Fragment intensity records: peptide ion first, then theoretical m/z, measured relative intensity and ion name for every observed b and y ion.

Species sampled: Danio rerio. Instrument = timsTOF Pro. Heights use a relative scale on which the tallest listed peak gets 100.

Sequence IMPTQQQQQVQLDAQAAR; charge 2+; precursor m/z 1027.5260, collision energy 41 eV
317.1932	74	y3
443.2323	100	b4
445.2518	84	y4
516.2889	19	y5
571.2908	28	b5
631.3158	57	y6
699.3494	47	b6
744.3999	17	y7
827.4080	93	b7
872.4584	72	y8
971.5269	45	y9
1083.5251	40	b9
1099.5854	36	y10
1182.5936	76	b10
1227.6440	40	y11

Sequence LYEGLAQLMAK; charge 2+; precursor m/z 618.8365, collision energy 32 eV
277.1547	68	b2
349.1904	15	y3
406.1973	7	b3
463.2187	15	b4
576.3028	9	b5
590.3331	35	y5
647.3399	15	b6
661.3702	100	y6
960.5183	17	y9
1123.5817	7	y10

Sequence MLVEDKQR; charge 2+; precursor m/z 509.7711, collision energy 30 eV
245.1318	12	b2
303.1775	4	y2
344.2002	6	b3
431.2725	46	y3
473.2428	6	b4
546.2994	49	y4
588.2698	9	b5
675.3420	67	y5
716.3647	2	b6
774.4105	100	y6
887.4945	13	y7

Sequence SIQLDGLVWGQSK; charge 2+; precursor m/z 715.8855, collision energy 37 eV
329.1819	98	b3
362.2034	100	y3
419.2249	88	y4
442.2660	60	b4
557.2930	22	b5
605.3042	86	y5
614.3144	58	b6
704.3726	58	y6
727.3985	57	b7
817.4567	35	y7
874.4781	52	y8
989.5051	49	y9
1069.5676	24	b10
1102.5891	36	y10
1230.6477	47	y11

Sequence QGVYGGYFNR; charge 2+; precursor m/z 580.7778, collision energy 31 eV
285.1557	48	b3
436.2303	11	y3
448.2191	46	b4
599.2936	51	y4
656.3151	52	y5
713.3365	100	y6
725.3253	23	b7
872.3937	25	b8
876.3999	54	y7
975.4683	36	y8
1032.4897	66	y9

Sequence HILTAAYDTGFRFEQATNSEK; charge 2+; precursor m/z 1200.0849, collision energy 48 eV
536.3191	41	b5
607.3562	17	b6
649.3151	17	y6
770.4196	34	b7
777.3737	43	y7
885.4465	41	b8
1043.5156	100	b10
1053.4847	66	y9
1209.5858	19	y10
1514.7234	16	y13

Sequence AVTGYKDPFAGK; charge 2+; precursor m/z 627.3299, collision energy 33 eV
275.1714	44	y3
329.1819	26	b4
422.2398	28	y4
492.2453	27	b5
519.2925	100	y5
620.3402	12	b6
634.3195	44	y6
735.3672	58	b7
762.4145	17	y7
832.4199	7	b8
925.4778	12	y8
979.4883	15	b9
982.4993	7	y9
1050.5255	18	b10
1083.5470	30	y10

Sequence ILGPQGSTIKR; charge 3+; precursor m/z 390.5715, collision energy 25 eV
227.1754	14	b2
303.2139	11	y2
331.2032	17	y6 2+
395.2325	11	y7 2+
416.2980	18	y3
443.7589	75	y8 2+
472.2696	68	y9 2+
517.3456	59	y4
528.8116	52	y10 2+
604.3777	28	y5
661.3992	100	y6
789.4577	32	y7
886.5105	8	y8
943.5320	18	y9